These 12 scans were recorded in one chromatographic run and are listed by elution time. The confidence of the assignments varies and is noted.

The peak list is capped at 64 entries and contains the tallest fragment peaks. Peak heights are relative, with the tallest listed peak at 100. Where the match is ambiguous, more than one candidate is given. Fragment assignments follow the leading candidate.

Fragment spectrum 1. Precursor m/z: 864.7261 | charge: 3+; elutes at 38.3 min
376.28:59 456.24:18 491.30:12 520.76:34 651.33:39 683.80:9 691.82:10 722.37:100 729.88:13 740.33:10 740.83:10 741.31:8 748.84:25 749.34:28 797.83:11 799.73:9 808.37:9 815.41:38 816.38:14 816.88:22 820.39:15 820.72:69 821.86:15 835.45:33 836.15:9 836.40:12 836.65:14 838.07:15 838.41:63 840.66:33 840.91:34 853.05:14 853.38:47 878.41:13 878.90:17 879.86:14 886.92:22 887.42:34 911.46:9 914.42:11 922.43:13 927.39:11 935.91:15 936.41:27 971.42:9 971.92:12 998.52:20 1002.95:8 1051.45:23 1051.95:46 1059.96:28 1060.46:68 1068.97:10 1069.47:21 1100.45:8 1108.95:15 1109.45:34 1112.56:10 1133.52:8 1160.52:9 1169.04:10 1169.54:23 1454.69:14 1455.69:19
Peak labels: 376.28 (y1), 491.30 (y2), 651.33 (y3), 722.37 (y4), 835.45 (y5), 998.52 (y6), 1112.56 (y7), 1454.69 (y11), 683.80 (b10²⁺), 797.83 (b12²⁺), 935.91 (b14²⁺), 971.42 (b15²⁺), 1108.95 (b17²⁺), 911.46 (b6-H3PO4), 456.24 (b6-H3PO4²⁺), 520.76 (b7-H3PO4²⁺), 691.82 (b11-H3PO4²⁺), 748.84 (b12-H3PO4²⁺), 886.92 (b14-H3PO4²⁺), 927.39 (b14-NH3²⁺), 922.43 (b15-H3PO4²⁺), 1059.96 (b17-H3PO4²⁺), 1100.45 (b17-NH3²⁺), 749.34 (b12-H3PO4²⁺ 13C), 887.42 (b14-H3PO4²⁺ 13C), 936.41 (b14²⁺ 13C), 971.92 (b15²⁺ 13C), 1060.46 (b17-H3PO4²⁺ 13C), 1109.45 (b17²⁺ 13C), 1455.69 (y11 13C)
Sequence: [TMT6plex]-NNNRNS[Phospho]EGGNNNYIAC[Carbamidomethyl]DK[TMT6plex] (confidence 99%)
Theoretical neutral mass: 2591.1590 Da; Measured neutral mass: 2591.156 Da

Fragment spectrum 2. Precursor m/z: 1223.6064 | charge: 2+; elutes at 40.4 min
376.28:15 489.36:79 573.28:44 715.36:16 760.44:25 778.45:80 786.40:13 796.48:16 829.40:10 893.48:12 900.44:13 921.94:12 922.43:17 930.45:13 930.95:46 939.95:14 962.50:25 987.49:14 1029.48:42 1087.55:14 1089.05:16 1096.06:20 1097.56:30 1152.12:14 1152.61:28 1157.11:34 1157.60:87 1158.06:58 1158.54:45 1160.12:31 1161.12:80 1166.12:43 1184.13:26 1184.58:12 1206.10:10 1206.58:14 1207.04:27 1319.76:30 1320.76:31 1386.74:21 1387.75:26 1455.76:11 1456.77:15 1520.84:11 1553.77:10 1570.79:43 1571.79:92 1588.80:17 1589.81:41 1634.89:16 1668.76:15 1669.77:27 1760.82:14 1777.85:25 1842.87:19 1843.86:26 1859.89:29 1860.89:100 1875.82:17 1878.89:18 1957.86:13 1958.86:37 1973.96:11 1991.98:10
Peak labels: 376.28 (y1), 489.36 (y2), 778.45 (y5), 893.48 (y6), 1860.89 (y12), 930.95 (y12²⁺), 715.36 (b4), 829.40 (b5), 900.44 (b6), 1029.48 (b7), 1386.74 (b8), 1668.76 (b10), 1957.86 (b13), 760.44 (y5-H2O), 962.50 (y7-H3PO4), 1319.76 (y8-H3PO4), 1843.86 (y12-NH3), 922.43 (y12-NH3²⁺), 1455.76 (b9-H3PO4), 1570.79 (b10-H3PO4), 1859.89 (b13-H3PO4), 930.45 (b13-H3PO4²⁺), 1320.76 (y8-H3PO4 13C), 1387.75 (b8 13C), 1456.77 (b9-H3PO4 13C), 1669.77 (b10 13C)
Sequence: [TMT6plex]-NQNENAEK[TMT6plex]S[Phospho]DSSDLK[TMT6plex] (confidence 90%)
Theoretical neutral mass: 2445.1993 Da; Measured neutral mass: 2445.198 Da

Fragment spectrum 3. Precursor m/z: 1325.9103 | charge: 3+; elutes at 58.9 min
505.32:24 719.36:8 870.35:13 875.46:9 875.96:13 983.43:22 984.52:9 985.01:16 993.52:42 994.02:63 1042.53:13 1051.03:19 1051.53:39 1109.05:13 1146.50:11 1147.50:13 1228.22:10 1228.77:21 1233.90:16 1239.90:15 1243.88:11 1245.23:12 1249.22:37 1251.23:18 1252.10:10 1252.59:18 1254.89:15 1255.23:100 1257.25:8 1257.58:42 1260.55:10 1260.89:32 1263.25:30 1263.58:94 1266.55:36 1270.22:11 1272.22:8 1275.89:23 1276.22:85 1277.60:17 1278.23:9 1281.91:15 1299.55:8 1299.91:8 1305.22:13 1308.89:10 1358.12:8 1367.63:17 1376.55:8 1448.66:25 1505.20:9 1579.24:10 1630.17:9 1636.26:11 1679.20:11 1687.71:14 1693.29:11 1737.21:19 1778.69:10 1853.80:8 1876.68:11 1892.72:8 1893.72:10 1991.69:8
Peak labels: 505.32 (y2), 875.46 (y12²⁺), 993.52 (y14²⁺), 1051.03 (y15²⁺), 1252.10 (y19²⁺), 870.35 (b7), 983.43 (b8), 1146.50 (b9), 984.52 (y14-H2O²⁺), 985.01 (y14-NH3²⁺), 1042.53 (y15-NH3²⁺), 1892.72 (b16-H3PO4), 875.96 (y12²⁺ 13C), 994.02 (y14²⁺ 13C), 1051.53 (y15²⁺ 13C), 1147.50 (b9 13C), 1252.59 (y19²⁺ 13C), 1893.72 (b16-H3PO4 13C)
Sequence: [Acetyl]-SNNHNNFIYC[Carbamidomethyl]S[Phospho]GTEDDHVNNAETGGK[TMT6plex]EDEK[TMT6plex] (confidence 85%) / [Acetyl]-SNNHNNFIYC[Carbamidomethyl]SGT[Phospho]EDDHVNNAETGGK[TMT6plex]EDEK[TMT6plex] (confidence 5%)
The doubt is over which residue is modified.
Theoretical neutral mass: 3974.7056 Da; Measured neutral mass: 3974.709 Da

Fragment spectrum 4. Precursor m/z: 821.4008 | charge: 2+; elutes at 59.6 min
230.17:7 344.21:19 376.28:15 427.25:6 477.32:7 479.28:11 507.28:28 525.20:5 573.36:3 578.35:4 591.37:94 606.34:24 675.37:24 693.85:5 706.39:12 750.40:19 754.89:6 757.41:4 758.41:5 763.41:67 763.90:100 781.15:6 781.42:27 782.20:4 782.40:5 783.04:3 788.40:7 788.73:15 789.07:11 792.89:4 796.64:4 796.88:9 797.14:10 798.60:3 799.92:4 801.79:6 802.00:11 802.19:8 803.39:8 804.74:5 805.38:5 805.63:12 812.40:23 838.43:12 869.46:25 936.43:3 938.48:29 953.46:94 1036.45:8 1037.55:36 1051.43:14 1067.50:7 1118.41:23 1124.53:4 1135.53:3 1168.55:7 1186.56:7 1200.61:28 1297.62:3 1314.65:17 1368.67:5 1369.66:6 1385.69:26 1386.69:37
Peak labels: 376.28 (y1), 477.32 (y2), 591.37 (y3), 706.39 (y4), 869.46 (y5), 1036.45 (y6), 1135.53 (y7), 344.21 (b1), 507.28 (b2), 606.34 (b3), 1051.43 (b6), 573.36 (y3-H2O), 938.48 (y6-H3PO4), 1037.55 (y7-H3PO4), 1200.61 (y8-H3PO4), 675.37 (b4-H3PO4), 838.43 (b5-H3PO4), 953.46 (b6-H3PO4), 1067.50 (b7-H3PO4), 1168.55 (b8-H3PO4), 479.28 (a2), 578.35 (a3), 812.40 (precursor-H2O²⁺), 230.17 (cleaved tag)
Sequence: [TMT6plex]-NYVS[Phospho]YDNTK[TMT6plex] (confidence 99%)
Theoretical neutral mass: 1640.7853 Da; Measured neutral mass: 1640.787 Da

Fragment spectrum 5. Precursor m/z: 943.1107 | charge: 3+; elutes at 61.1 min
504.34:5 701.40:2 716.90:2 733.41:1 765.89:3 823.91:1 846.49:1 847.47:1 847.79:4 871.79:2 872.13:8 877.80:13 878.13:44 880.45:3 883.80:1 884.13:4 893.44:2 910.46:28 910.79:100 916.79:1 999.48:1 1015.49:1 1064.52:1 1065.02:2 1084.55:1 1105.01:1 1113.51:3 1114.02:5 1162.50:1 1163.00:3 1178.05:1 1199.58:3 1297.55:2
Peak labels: 504.34 (y2), 733.41 (y4), 846.49 (y5), 765.89 (y8²⁺), 701.40 (b4), 1297.55 (b10), 1162.50 (b16²⁺), 716.90 (y8-H3PO4²⁺), 893.44 (y11-H3PO4²⁺), 1084.55 (b9-H3PO4), 1199.58 (b10-H3PO4), 1113.51 (b16-H3PO4²⁺), 910.46 (precursor-H3PO4³⁺), 1114.02 (b16-H3PO4²⁺ 13C), 1163.00 (b16²⁺ 13C)
Sequence: [TMT6plex]-QTIEGGEAS[Phospho]DK[TMT6plex]C[Carbamidomethyl]S[Phospho]INDQK[TMT6plex] (confidence 85%) / anything else (confidence 15%)
Theoretical neutral mass: 2826.3117 Da; Measured neutral mass: 2826.310 Da

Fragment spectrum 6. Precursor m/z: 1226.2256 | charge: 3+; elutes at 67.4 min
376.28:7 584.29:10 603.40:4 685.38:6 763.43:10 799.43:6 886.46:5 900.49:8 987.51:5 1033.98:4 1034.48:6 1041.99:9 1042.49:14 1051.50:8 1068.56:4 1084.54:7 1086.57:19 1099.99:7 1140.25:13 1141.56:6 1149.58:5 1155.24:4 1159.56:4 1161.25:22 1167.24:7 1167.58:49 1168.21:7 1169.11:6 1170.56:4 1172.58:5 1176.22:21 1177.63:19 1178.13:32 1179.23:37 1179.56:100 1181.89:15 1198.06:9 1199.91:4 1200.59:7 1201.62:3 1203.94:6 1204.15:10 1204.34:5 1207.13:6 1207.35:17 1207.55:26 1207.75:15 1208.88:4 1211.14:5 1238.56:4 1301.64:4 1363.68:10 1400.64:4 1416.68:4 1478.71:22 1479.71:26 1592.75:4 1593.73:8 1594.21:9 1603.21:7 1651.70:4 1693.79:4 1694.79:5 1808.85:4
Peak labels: 376.28 (y1), 603.40 (y3), 763.43 (y4), 900.49 (y5), 1099.99 (y16²⁺), 685.38 (b4), 799.43 (b5), 886.46 (b6), 987.51 (b7), 1086.57 (b8), 1363.68 (b10), 1478.71 (b11), 1592.75 (b12), 1693.79 (b13), 1084.54 (y7-H3PO4), 1068.56 (b8-H2O), 1479.71 (b11 13C), 1694.79 (b13 13C)
Sequence: [TMT6plex]-NNNINSTVNYDNTNTEENITS[Phospho]DHC[Carbamidomethyl]NIK[TMT6plex] (confidence 85%) / [TMT6plex]-NNNINSTVNYDNTNTEENIT[Phospho]SDHC[Carbamidomethyl]NIK[TMT6plex] (confidence 5%)
The doubt is over which residue is modified.
Theoretical neutral mass: 3675.6514 Da; Measured neutral mass: 3675.655 Da

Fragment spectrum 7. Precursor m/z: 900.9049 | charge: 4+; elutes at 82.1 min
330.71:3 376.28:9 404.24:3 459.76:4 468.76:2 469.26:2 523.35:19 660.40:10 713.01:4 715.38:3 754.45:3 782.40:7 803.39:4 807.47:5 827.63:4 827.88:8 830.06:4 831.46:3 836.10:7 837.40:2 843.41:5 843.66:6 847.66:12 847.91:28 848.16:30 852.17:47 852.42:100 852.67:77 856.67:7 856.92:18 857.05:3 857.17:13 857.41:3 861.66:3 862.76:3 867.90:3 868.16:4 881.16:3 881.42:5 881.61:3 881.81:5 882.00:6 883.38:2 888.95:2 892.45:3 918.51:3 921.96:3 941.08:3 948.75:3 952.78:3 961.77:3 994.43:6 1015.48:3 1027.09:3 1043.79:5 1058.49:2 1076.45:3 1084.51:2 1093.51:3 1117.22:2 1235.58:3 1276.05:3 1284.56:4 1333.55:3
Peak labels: 376.28 (y1), 523.35 (y2), 660.40 (y3), 330.71 (y3²⁺), 807.47 (y4), 404.24 (y4²⁺), 468.76 (y5²⁺), 1058.49 (y15²⁺), 782.40 (b5), 918.51 (y5-H2O), 459.76 (y5-H2O²⁺), 469.26 (y5²⁺ 13C)
Sequence: [TMT6plex]-HTNAEGRS[Phospho]RS[Phospho]SNNIYTNEEDEFHFK[TMT6plex] (confidence 30%) / [TMT6plex]-HTNAEGRSRS[Phospho]S[Phospho]NNIYTNEEDEFHFK[TMT6plex] (confidence 15%) / [TMT6plex]-HTNAEGRS[Phospho]RSS[Phospho]NNIYTNEEDEFHFK[TMT6plex] (confidence 15%) / [TMT6plex]-HTNAEGRSRS[Phospho]SNNIYT[Phospho]NEEDEFHFK[TMT6plex] (confidence 5%) / anything else (confidence 35%)
The doubt is over which residue is modified.
Measured neutral mass: 3599.590 Da

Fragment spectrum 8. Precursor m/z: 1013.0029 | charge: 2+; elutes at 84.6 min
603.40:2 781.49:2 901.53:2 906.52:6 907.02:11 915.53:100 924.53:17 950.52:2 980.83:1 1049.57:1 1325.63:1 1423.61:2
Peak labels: 603.40 (y3), 781.49 (b5-H3PO4)
Sequence: [TMT6plex]-VRNS[Phospho]IS[Phospho]FNDNIK[TMT6plex] (confidence 60%) / anything else (confidence 40%)
Measured neutral mass: 2023.991 Da

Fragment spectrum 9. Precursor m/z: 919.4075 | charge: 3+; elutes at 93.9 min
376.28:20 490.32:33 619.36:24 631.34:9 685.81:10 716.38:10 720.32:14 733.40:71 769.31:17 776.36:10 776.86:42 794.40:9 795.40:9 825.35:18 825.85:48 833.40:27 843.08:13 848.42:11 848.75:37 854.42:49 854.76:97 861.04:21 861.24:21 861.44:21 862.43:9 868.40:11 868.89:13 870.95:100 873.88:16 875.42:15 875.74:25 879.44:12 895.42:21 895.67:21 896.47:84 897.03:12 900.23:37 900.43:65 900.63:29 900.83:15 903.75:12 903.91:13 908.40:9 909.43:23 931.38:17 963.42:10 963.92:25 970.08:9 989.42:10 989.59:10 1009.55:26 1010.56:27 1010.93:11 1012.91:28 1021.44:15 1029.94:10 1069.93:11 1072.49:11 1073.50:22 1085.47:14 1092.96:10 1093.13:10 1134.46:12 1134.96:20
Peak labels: 376.28 (y1), 490.32 (y2), 619.36 (y3), 733.40 (y4), 896.47 (y5), 1009.55 (y6), 631.34 (b3), 794.40 (b4), 909.43 (b5), 1072.49 (b6), 716.38 (y4-NH3), 879.44 (y5-NH3), 875.42 (y12-H3PO4²⁺), 825.35 (b11-H3PO4²⁺), 963.42 (b13-H3PO4²⁺), 795.40 (b4 13C), 1010.56 (y6 13C)
Sequence: [TMT6plex]-HTYYDYS[Phospho]NNS[Phospho]LLYNENK[TMT6plex] (confidence 95%)
Theoretical neutral mass: 2755.1974 Da; Measured neutral mass: 2755.201 Da

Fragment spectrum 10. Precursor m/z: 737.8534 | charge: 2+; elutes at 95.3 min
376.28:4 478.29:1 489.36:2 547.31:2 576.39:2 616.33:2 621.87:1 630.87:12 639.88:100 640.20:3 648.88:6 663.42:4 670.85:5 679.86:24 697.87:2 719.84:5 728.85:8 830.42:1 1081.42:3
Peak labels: 376.28 (y1), 489.36 (y2), 576.39 (y3), 663.42 (y4), 830.42 (y5), 478.29 (b2), 547.31 (b3-H3PO4), 1081.42 (b7-H2O), 728.85 (precursor-H2O²⁺)
Sequence: [TMT6plex]-TFS[Phospho]S[Phospho]SSLK[TMT6plex] (confidence 85%) / anything else (confidence 15%)
Theoretical neutral mass: 1473.6923 Da; Measured neutral mass: 1473.692 Da

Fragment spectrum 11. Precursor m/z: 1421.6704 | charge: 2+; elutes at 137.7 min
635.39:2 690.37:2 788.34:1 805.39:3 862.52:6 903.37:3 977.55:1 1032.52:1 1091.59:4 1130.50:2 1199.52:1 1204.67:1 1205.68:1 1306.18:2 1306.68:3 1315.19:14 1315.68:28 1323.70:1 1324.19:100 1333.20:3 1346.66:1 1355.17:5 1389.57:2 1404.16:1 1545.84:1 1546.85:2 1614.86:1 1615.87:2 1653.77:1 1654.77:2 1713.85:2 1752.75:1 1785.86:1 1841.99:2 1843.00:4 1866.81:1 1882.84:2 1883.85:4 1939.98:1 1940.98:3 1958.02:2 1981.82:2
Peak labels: 635.39 (y4), 862.52 (y6), 977.55 (y7), 1091.59 (y8), 1204.67 (y9), 1545.84 (y12), 1939.98 (y15), 788.34 (b4), 903.37 (b5), 1130.50 (b7), 1614.86 (y13-H3PO4), 1841.99 (y15-H3PO4), 690.37 (b4-H3PO4), 805.39 (b5-H3PO4), 1032.52 (b7-H3PO4), 1199.52 (b8-H3PO4), 1653.77 (b12-H3PO4), 1882.84 (b14-H3PO4), 1205.68 (y9 13C), 1546.85 (y12 13C), 1615.87 (y13-H3PO4 13C), 1654.77 (b12-H3PO4 13C), 1883.85 (b14-H3PO4 13C), 1940.98 (y15 13C)
Sequence: [TMT6plex]-LYS[Phospho]DDNIS[Phospho]NNLINDNISTAK[TMT6plex] (confidence 90%)
Theoretical neutral mass: 2841.3240 Da; Measured neutral mass: 2841.326 Da

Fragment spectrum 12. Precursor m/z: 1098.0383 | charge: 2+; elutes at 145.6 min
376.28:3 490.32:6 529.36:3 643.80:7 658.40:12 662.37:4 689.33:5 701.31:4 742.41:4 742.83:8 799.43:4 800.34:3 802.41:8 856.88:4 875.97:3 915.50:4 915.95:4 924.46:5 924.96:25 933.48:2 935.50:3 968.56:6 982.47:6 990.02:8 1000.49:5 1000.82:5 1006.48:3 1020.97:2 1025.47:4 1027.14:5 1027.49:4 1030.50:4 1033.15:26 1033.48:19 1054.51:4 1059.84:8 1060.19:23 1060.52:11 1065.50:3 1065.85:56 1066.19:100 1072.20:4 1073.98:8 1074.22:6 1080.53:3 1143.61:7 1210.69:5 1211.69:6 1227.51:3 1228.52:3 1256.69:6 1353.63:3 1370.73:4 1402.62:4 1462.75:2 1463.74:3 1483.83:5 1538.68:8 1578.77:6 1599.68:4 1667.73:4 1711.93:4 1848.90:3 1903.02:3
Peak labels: 1227.51 (y11), 529.36 (b3), 658.40 (b4), 968.56 (b7), 1210.69 (b9), 1462.75 (b11), 1000.49 (y10-H3PO4), 1211.69 (b9 13C), 1228.52 (y11 13C)
Sequence: [TMT6plex]-LSVEPNVELT[Phospho]ADGNVDLT (confidence 90%)
Theoretical neutral mass: 2194.0609 Da; Measured neutral mass: 2194.062 Da

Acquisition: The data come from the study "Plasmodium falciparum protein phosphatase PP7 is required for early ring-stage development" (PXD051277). The sample is from Plasmodium falciparum 3D7. Saponin-lysed schizont pellets, urea lysis, LysC/trypsin digestion, TMT10plex labelling and pooling, SMOAC (TiO2 then Fe-NTA) phosphopeptide enrichment, basic reversed-phase fractionation; Orbitrap Eclipse with HCD MS2 or SPS-MS3 acquisition. Experimental condition: strain: 3D7 DiCre PP7-HA:loxP; material: schizonts (saponin-lysed parasite pellet); medium: RPMI 1640 with Albumax II in human erythrocytes; extract: SMOAC phosphopeptide enrichment, basic reversed-phase fractionation; tmt channels: vehicle (DMSO) vs rapamycin-induced PP7 disruption, 5 each; fraction: fraction 4. Digestion of the proteins employed trypsin. Fragment spectra were generated by CID and measured on Orbitrap Eclipse.